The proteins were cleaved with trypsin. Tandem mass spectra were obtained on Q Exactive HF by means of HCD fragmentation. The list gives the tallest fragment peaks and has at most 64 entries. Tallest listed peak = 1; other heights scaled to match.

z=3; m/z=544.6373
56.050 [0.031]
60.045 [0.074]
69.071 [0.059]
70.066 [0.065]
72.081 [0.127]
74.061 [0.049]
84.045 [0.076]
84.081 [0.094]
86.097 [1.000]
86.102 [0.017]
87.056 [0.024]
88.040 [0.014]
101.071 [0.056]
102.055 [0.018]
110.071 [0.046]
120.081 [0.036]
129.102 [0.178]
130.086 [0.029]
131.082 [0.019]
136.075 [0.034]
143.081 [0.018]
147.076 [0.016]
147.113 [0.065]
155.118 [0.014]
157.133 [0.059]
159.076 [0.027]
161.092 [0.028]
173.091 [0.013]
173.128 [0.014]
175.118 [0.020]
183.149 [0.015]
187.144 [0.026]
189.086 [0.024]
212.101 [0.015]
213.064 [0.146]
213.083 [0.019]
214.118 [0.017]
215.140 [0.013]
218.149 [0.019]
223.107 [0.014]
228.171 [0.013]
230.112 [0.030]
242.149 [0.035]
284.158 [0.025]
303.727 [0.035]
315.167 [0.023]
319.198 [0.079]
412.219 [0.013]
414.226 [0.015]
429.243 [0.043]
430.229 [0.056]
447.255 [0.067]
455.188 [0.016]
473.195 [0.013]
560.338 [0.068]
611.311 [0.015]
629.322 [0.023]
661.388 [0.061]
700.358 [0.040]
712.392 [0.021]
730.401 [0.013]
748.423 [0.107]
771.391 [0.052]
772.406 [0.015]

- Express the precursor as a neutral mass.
  First m/z − 1.00728, then × 3: 1630.890 Da.

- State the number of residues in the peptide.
  16 residues.

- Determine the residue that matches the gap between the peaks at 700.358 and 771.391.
  That is a gap of 71.033, so it matches alanine (A) (residue mass 71.037).

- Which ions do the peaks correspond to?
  {"147.113": "y1", "74.061": "y1 2+", "218.149": "y2", "319.198": "y3", "447.255": "y4", "560.338": "y5", "661.388": "y6", "748.423": "y7", "228.171": "b2", "629.322": "b6", "315.167": "b6 2+", "700.358": "b7", "771.391": "b8", "129.102": "y1-H2O", "130.086": "y1-NH3", "429.243": "y4-H2O", "430.229": "y4-NH3", "730.401": "y7-H2O", "611.311": "b6-H2O", "131.082": "int. SA-CO", "143.081": "int. AA", "159.076": "int. SA", "161.092": "int. ST-CO", "173.091": "int. TA", "187.144": "int. TI-CO", "189.086": "int. ST", "212.101": "int. QT-H2O", "215.140": "int. TI", "230.112": "int. QT", "242.149": "int. IQ", "60.045": "immonium S", "72.081": "immonium V", "84.045": "immonium Q-NH3", "84.081": "immonium K-NH3", "86.097": "immonium L/I", "88.040": "immonium D", "101.071": "immonium Q"}

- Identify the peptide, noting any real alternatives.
  VKADQSAALSTIQTAK
Assignment confidence: very high, 99%

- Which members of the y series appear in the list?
  y1, y2, y3, y4, y5, y6 and y7.

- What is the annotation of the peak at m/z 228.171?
  m/z 228.171 is identified as b2, representing the first 2 residues (VK), charge 1+.

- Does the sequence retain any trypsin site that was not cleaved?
  The chain stayed uncut after K2, which makes 1.